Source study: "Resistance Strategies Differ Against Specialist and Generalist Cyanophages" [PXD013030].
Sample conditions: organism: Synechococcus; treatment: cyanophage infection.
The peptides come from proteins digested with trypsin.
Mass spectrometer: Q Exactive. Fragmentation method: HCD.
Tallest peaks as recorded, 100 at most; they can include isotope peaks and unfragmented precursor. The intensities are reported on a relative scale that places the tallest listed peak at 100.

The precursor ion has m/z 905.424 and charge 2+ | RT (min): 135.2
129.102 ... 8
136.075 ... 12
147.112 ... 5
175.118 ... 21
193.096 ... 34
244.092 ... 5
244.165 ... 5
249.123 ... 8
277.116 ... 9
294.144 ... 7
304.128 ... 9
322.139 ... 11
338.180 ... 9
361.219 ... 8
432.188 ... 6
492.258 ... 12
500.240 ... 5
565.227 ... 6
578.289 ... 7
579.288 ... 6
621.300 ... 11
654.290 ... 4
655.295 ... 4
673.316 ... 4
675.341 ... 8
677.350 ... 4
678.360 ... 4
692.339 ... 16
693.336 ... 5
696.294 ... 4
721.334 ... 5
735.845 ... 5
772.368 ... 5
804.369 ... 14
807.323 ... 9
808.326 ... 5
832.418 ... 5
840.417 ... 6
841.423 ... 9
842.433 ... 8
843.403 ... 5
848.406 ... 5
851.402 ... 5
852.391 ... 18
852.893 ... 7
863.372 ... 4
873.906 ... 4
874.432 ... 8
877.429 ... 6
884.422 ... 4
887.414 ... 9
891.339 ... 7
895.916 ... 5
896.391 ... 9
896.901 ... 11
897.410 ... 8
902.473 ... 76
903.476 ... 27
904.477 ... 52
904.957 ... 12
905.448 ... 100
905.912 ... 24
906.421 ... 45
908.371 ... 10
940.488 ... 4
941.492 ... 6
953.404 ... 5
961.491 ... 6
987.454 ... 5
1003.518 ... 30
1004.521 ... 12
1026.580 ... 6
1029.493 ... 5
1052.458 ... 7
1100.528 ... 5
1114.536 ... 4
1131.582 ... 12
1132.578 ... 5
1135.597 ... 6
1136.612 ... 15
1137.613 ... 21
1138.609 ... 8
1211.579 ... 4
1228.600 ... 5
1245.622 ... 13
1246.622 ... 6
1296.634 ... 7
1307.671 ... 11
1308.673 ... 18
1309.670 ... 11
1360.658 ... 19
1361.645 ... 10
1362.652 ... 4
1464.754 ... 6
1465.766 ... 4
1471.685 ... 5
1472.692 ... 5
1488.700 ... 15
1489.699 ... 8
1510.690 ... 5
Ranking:
#1 [+57.0215]-YTQDNQTPIAEMSVR (0.70)
#2 something unlisted (0.30)
Annotated peaks:
136.075	imm Y
175.118	y1+
193.096	a1+
244.092	QD internal
294.144	a2+
304.128	b2-H2O+
322.139	b2+
361.219	y3+
432.188	b3-H2O+
492.258	y4+
565.227	b4+
621.300	y5+
692.339	y6+
693.336	y6+ iso1
735.845	y13-H2O++
807.323	b6+
808.326	b6+ iso1
891.339	b7-NH3+
902.473	y8+
903.476	y8+ iso1
908.371	b7+
1003.518	y9+
1004.521	y9+ iso1
1131.582	y10+
1132.578	y10+ iso1
1228.600	y11-NH3+
1245.622	y11+
1246.622	y11+ iso1
1360.658	y12+
1471.685	y13-NH3+
1472.692	y13-NH3+ iso1
1488.700	y13+
1489.699	y13+ iso1